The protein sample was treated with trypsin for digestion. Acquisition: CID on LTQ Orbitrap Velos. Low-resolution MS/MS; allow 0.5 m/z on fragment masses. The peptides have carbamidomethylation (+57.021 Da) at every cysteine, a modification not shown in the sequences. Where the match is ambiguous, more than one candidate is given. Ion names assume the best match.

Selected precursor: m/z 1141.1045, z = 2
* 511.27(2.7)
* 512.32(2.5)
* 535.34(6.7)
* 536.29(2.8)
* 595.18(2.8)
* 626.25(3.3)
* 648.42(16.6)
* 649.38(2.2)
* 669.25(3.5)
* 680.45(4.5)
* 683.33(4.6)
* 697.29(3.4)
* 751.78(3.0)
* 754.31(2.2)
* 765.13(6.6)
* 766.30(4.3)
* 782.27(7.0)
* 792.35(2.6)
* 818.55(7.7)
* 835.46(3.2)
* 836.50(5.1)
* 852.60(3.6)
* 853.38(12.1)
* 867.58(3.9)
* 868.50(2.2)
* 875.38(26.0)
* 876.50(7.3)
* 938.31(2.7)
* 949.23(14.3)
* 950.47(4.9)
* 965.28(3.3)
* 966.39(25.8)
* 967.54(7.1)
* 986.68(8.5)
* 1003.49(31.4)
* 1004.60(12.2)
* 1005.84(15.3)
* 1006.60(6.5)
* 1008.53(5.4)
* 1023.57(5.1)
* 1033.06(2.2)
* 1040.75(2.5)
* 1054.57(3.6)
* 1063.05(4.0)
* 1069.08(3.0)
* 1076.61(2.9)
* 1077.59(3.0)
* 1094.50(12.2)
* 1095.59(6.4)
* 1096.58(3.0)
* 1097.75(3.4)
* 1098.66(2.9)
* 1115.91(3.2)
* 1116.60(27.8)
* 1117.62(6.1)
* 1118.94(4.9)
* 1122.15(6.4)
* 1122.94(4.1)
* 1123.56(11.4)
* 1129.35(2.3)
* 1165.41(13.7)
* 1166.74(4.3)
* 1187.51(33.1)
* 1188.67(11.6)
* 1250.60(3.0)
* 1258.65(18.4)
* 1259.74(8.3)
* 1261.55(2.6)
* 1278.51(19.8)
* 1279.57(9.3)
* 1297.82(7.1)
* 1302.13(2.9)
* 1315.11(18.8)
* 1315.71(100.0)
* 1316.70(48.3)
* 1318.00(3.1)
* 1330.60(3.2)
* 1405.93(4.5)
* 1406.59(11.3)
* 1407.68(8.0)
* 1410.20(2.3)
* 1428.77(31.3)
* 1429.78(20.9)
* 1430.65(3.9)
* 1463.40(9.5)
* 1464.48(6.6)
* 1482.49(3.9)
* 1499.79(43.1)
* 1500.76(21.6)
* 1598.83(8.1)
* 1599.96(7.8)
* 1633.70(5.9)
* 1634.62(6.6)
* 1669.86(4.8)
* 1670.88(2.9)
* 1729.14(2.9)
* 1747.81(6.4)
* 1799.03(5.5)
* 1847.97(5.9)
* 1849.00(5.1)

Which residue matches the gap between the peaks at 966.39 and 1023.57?
The gap comes to 57.18. The residue that fits is glycine (G), residue mass 57.02.

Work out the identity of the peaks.
535.34 y5
648.42 y6 +L
818.55 y8 +GI
875.38 y9 +G
1003.49 y10 +Q
1116.60 y11 +I
1187.51 y12 +A
1258.65 y13 +A
1315.71 y14 +G
1428.77 y15 +I
1499.79 y16 +A
1598.83 y17 +V
1669.86 y18 +A
1799.03 y19 +E
1005.84 y21(2+) +PD
1063.05 y22(2+) +N
683.33 b7
782.27 b8 +V
853.38 b9 +A
966.39 b10 +I
1023.57 b11 +G
1094.50 b12 +A
1165.41 b13 +A
1278.51 b14 +I
1406.59 b15 +Q
1847.97 b20
595.18 b6-NH3
1261.55 b14-NH3
754.31 a8
1250.60 a14
536.29 y5+i
649.38 y6+i
876.50 y9+i
967.54 b10+i
1004.60 y10+i
1095.59 b12+i
1117.62 y11+i
1188.67 y12+i
1259.74 y13+i
1279.57 b14+i
1316.70 y14+i
1407.68 b15+i
1429.78 y15+i
1500.76 y16+i
1599.96 y17+i
1670.88 y18+i
1849.00 b20+i

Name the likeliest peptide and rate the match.
GVNPDEAVAIGAAIQGGILTGETK
Estimated confidence: confident, 99%

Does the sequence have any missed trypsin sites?
Missed sites: 0.

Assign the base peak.
m/z 1315.71 represents y14, namely the last 14 residues (GAAIQGGILTGETK), charge 1+.